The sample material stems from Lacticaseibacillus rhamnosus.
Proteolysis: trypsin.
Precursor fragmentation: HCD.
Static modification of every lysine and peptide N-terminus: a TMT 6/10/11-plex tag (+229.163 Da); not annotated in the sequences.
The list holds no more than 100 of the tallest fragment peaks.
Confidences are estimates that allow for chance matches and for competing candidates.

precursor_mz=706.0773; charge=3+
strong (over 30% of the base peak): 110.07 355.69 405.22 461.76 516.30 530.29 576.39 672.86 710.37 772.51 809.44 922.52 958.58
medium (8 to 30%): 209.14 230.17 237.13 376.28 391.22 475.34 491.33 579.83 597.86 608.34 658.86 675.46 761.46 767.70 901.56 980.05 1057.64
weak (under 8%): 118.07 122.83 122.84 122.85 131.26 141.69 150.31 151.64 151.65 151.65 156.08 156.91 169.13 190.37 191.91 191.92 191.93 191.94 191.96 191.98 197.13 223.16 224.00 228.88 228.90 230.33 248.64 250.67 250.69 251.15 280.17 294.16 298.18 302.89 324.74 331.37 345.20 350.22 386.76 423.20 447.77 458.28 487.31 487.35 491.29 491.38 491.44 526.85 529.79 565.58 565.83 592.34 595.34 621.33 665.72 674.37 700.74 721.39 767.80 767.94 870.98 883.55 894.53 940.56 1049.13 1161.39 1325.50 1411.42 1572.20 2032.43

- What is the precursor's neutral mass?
  In daltons, 2115.210, from (m/z − 1.00728) × 3.

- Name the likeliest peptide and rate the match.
  DIHDVLHVGEPVTVK
Match confidence: 99%
Also possible: none

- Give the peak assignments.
  y5 at 772.51, imm H at 110.07, b6 at 922.52, b7^2 at 530.29, y7 at 958.58, b4 at 710.37, y3 at 576.39, b4^2 at 355.69, b10^2 at 672.86, b5 at 809.44, b5^2 at 405.22, b6^2 at 461.76, y1 at 376.28, y8 at 1057.64, b9^2 at 608.34, b8^2 at 579.83, y2 at 475.34, tag ion at 230.17, y9^2 at 597.86, y4 at 675.46, int HV-CO at 209.14, int HV at 237.13, y6 at 901.56, int IH-CO at 223.16, y5^2 at 386.76, b1 at 345.20, a6 at 894.53, int PV-CO at 169.13, b2 at 458.28, int HVGE at 423.20, int IH at 251.15, y7-H2O at 940.56, b3^2 at 298.18, b11^2 at 721.39, int PV at 197.13, y6-H2O at 883.55, int VLH at 350.22, int HVG at 294.16, b3 at 595.34, b14^2 at 870.98

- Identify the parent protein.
  RNA-binding protein (BWR10_12105, A0AAX0K086), residues 45 to 59; it is shared, with other genes numbering 2.

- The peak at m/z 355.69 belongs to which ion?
  The ion at m/z 355.69 is b4^2, corresponding to the first 4 residues (DIHD), charge 2+.

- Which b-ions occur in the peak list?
  b1, b2, b3, b4, b5, b6, b7, b8, b9, b10, b11 and b14.